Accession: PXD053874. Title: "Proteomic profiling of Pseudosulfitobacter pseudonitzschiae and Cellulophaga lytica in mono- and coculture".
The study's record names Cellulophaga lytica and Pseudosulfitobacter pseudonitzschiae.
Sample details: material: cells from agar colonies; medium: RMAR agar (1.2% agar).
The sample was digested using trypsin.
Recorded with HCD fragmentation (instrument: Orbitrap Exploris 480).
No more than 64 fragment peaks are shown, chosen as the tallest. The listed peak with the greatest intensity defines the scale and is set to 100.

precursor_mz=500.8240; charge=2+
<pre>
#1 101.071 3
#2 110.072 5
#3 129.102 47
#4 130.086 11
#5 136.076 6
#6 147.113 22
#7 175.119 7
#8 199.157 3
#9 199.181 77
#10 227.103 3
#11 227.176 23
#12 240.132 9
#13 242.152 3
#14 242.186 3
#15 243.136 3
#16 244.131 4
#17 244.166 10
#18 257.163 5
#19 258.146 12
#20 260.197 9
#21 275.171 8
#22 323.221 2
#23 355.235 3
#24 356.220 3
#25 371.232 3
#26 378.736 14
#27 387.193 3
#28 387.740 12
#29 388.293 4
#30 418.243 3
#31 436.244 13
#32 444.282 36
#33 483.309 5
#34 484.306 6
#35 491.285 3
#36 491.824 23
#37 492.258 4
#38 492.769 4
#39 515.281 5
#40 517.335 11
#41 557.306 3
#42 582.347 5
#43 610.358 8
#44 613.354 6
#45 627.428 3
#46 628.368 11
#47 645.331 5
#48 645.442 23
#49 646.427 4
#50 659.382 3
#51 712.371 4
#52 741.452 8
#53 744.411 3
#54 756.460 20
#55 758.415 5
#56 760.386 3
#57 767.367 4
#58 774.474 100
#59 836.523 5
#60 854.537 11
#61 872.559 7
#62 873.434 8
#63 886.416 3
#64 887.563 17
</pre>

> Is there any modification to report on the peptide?
None to report.

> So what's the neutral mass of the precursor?
999.633 Da, found by subtracting 1.00728 from the m/z and multiplying the difference by 2.

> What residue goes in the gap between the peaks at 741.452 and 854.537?
The peaks are 113.085 apart, matching leucine or isoleucine (L/I) with residue mass 113.084.

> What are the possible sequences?
LIEKEKLK
Conf.: confident, 99%

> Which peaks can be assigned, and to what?
y1 = 147.11 | y2 = 260.20 | y3 = 388.29 | y4 = 517.34 | y5(2+) = 323.22 | y6 = 774.47 | y6(2+) = 387.74 | y7 = 887.56 | y7(2+) = 444.28 | b2 = 227.18 | b3 = 356.22 | b5 = 613.35 | b6 = 741.45 | b6(2+) = 371.23 | b7 = 854.54 | y1-H2O = 129.10 | y1-NH3 = 130.09 | y2-H2O = 242.19 | y6-H2O = 756.46 | y6-H2O(2+) = 378.74 | b7-H2O = 836.52 | a2 = 199.18 | precursor-H2O(2+) = 491.82 | int. EK-H2O = 240.13 | int. IE = 243.14 | int. EK = 258.15 | int. EKEK = 515.28